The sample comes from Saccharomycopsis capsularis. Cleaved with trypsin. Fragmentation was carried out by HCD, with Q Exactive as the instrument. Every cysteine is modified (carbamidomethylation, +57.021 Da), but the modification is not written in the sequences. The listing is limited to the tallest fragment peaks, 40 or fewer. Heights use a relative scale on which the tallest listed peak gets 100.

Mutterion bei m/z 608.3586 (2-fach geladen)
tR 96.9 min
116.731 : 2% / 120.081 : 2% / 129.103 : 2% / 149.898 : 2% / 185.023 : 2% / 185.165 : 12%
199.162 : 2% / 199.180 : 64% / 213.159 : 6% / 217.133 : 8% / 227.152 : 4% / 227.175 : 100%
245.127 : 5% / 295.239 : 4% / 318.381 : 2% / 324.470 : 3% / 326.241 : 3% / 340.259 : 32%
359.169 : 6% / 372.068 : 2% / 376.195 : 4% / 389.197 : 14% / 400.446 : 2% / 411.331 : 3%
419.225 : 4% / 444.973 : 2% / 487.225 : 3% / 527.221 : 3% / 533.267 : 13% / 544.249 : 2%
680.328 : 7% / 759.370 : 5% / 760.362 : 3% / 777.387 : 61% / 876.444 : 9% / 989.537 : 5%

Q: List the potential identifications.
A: LILVPFNQGSK, 0.99

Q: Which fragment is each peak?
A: 419.225: y4; 533.267: y5; 680.328: y6; 777.387: y7; 389.197: y7(2+); 989.537: y9; 227.175: b2; 340.259: b3; 129.103: y1-H2O; 759.370: y7-H2O; 760.362: y7-NH3; 199.180: a2; 185.165: internal LV-CO; 213.159: internal LV; 217.133: internal PF-CO; 245.127: internal PF; 326.241: internal ILV; 359.169: internal PFN; 487.225: internal PFNQ; 544.249: internal PFNQG; 120.081: imm(F)

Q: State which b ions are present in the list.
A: b2 and b3.